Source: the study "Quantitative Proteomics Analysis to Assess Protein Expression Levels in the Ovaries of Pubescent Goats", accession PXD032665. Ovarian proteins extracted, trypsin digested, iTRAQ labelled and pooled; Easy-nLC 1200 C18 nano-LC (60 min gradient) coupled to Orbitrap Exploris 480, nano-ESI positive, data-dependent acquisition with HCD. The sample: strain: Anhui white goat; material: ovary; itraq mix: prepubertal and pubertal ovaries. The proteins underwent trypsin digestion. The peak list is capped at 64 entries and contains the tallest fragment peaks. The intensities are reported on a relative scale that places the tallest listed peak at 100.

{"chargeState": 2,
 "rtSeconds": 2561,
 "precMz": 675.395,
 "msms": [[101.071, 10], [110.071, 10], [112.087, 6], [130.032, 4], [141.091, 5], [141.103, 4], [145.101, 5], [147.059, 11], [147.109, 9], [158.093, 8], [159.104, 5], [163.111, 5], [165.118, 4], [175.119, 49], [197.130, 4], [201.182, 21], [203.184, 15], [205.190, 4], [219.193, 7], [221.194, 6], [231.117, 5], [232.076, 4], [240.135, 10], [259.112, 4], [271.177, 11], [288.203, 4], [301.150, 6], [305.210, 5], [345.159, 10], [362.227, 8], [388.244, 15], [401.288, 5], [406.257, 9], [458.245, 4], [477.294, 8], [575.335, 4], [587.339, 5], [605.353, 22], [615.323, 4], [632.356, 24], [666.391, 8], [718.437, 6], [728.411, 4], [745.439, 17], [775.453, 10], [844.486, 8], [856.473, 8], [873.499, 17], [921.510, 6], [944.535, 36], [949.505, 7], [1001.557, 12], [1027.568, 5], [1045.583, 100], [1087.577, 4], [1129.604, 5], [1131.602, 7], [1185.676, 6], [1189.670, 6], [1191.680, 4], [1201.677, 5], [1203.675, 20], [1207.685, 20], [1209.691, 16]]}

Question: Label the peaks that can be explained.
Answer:
y1: 175.119
y2: 288.203
y3: 401.288
y4: 575.335
y5: 632.356
y6: 745.439
y7: 873.499
y8: 944.535
b1: 406.257
b2: 477.294
b3: 605.353
b4: 718.437
b5: 775.453
b6: 949.505
y1-NH3: 158.093
y2-NH3: 271.177
y5-NH3: 615.323
y6-NH3: 728.411
y7-NH3: 856.473
b3-H2O: 587.339
a6: 921.510
p-H2O++: 666.391
int. GC[Propionamide]: 232.076
int. IGC[Propionamide]: 345.159
int. IGC[Propionamide]L: 458.245
Imm-Q: 101.071
Imm-R-NH3: 112.087

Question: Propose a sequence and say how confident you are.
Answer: [iTRAQ8plex]-TAQIGC[Propionamide]LLR
Confidence: 90%

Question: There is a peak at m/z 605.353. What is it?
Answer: Ion b3 is the peak at m/z 605.353: the first 3 residues (TAQ), charge 1+.

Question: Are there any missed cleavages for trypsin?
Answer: Count: 0.

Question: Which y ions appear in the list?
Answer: y1, y2, y3, y4, y5, y6, y7 and y8.